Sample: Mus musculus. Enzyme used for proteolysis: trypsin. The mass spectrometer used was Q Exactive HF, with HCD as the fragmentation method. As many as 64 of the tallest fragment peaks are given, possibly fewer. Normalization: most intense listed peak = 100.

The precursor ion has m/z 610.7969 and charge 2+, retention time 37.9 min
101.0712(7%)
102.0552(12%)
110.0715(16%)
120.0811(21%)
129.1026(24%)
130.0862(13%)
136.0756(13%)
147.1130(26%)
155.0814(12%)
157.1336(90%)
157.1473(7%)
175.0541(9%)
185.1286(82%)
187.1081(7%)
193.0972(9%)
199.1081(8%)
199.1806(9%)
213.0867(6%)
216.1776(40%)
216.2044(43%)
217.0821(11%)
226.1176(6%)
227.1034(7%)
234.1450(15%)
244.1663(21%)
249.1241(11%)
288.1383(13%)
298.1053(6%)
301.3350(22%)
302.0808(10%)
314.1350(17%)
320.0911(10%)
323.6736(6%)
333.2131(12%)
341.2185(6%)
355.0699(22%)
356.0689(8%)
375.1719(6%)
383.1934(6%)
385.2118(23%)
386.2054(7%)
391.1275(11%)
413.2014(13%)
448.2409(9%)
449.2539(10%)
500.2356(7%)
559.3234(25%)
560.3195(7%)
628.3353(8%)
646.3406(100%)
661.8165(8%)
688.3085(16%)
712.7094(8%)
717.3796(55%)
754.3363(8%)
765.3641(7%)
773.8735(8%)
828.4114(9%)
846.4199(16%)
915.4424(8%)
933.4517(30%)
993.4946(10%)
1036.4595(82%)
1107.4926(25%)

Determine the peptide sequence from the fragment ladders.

The precursor ion at m/z 610.7969 carries charge 2+, so its neutral mass is 1219.579 Da.

The y series goes from the C-terminus, and its starting value is water plus a proton (19.018):
y1 147.1130: +128.0952 = K
y2 234.1450: +87.0320 = S
y3 333.2131: +99.0681 = V
y4 448.2409: +115.0278 = D
y6 646.3406: +198.0997 = a gap that could be P + T
y7 717.3796: +71.0390 = A
y8 846.4199: +129.0403 = E
y9 933.4517: +87.0318 = S
y10 1036.4595: +103.0078 = C
y11 1107.4926: +71.0331 = A
Remaining mass between the last y ion and MH+: 113.09 = L/I

We read the b series from the N-terminus, starting from a proton (1.007):
b2 185.1286: +184.1213 = a gap that could be A + L/I
b3 288.1383: +103.0097 = C
b4 375.1719: +87.0336 = S

Together the steps give LACSEA[gap 198.0997]DVSK, with each open stretch written as its mass. Mass does not tell L from I, so L stands for either.

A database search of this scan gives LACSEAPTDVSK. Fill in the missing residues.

198.0997: PT, 198.100 by calculation
Total: 1219.575 Da calculated, 1219.579 Da from the precursor.

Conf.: 0.99
Peak assignments:
147.1130 y1
234.1450 y2
333.2131 y3
448.2409 y4
646.3406 y6
323.6736 y6^2
717.3796 y7
846.4199 y8
933.4517 y9
1036.4595 y10
1107.4926 y11
185.1286 b2
288.1383 b3
375.1719 b4
129.1026 y1-H2O
130.0862 y1-NH3
628.3353 y6-H2O
828.4114 y8-H2O
915.4424 y9-H2O
157.1336 a2
175.0541 internal AC
187.1081 internal VS
199.1081 internal PT
217.0821 internal SE
302.0808 internal CSE-H2O
314.1350 internal PTD
320.0911 internal CSE
391.1275 internal ACSE
413.2014 internal PTDV
500.2356 internal PTDVS
102.0552 imm(E)